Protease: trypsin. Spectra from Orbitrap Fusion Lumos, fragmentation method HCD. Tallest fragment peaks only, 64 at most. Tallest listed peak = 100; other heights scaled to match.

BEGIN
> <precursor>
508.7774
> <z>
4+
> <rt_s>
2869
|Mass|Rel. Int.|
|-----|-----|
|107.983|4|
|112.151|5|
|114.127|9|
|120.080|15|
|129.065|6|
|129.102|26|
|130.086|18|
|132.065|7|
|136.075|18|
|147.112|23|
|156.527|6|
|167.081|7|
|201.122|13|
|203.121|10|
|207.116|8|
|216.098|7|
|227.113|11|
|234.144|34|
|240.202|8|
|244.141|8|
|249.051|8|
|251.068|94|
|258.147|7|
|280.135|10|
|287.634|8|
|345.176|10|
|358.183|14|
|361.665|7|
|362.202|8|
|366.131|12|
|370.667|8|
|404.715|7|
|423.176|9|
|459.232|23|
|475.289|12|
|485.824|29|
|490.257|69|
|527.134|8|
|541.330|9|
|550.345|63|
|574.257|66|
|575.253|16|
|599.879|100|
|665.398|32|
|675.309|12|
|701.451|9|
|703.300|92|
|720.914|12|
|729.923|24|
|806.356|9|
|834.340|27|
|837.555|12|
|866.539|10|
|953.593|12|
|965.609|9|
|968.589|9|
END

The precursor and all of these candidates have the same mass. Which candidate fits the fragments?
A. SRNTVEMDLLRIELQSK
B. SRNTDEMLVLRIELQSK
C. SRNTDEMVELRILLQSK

The answer is SRNTDEMVELRILLQSK, option C.

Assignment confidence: high, 99%
What each peak is:
y10²⁺ 599.879
b6 703.300
b5 574.257
y9²⁺ 550.345
y2 234.144
y11²⁺ 665.398
y8²⁺ 485.824
b7 834.340
y1-H2O 129.102
y12²⁺ 729.923
y1 147.112
b4 459.232
y1-NH3 130.086
b3 358.183
y4 475.289
a6 675.309
y12-H2O²⁺ 720.914
b2-NH3 227.113
y3-NH3 345.176
y6 701.451
y3 362.202
b5²⁺ 287.634
b2 244.141
internal NT 216.098